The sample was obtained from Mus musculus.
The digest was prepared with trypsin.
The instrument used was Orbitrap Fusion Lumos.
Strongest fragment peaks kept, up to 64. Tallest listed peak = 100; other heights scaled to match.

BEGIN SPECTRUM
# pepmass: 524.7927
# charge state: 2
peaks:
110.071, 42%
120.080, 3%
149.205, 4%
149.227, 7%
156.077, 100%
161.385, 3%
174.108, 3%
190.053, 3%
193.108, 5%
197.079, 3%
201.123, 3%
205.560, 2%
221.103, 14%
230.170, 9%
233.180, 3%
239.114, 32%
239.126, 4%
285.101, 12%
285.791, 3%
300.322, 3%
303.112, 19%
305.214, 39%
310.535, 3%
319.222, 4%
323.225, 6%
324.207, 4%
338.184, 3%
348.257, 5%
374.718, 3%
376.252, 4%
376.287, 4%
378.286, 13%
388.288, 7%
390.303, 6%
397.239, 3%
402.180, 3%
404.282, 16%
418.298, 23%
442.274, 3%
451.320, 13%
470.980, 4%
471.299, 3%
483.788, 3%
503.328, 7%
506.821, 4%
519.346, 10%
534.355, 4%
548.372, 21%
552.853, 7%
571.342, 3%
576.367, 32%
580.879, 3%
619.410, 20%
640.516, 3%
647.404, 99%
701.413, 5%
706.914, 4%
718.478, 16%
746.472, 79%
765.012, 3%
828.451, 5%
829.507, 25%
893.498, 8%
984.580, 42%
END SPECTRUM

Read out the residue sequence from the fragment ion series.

Precursor (2+) at m/z 524.7927: neutral mass 1047.571 Da.

y series, read from the C-terminus, starting from water plus a proton (19.018):
y1 156.077: +137.059 = H
y2 303.112: +147.035 = M(+15.99)
y3 402.180: +99.068 = V
Gap between the last y ion and the whole peptide (MH+): 646.40 = a gap, perhaps R + W, after taking off the terminal +304.21

In the b series, reading runs from the N-terminus and begins at a proton (1.007):
b1 418.298: +417.291 = L/I with the terminal +304.21
b2 519.346: +101.048 = T
b3 576.367: +57.021 = G
b4 647.404: +71.037 = A
b5 746.472: +99.068 = V
What remains between the final b ion and the whole peptide (MH+, less water)? 284.10 = a gap, perhaps H + M(+15.99)

The spectrum matches (tmtpro)-LTGAVM(ox)H, whose calculated mass is 1047.571 Da. The masses do not tell L from I, so that choice is not read from the ladders.

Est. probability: 99%
Fragment assignments: {"y1": 156.077, "y2": 303.112, "y3": 402.180, "b1": 418.298, "b2": 519.346, "b3": 576.367, "b4": 647.404, "b5": 746.472, "y2-CH4SO": 239.114, "y2-H2O": 285.101, "y3-CH4SO": 338.184, "b6-CH4SO": 829.507, "a1": 390.303, "a3": 548.372, "a4": 619.410, "a5": 718.478, "imm. H": 110.071, "cleaved tag": 305.214}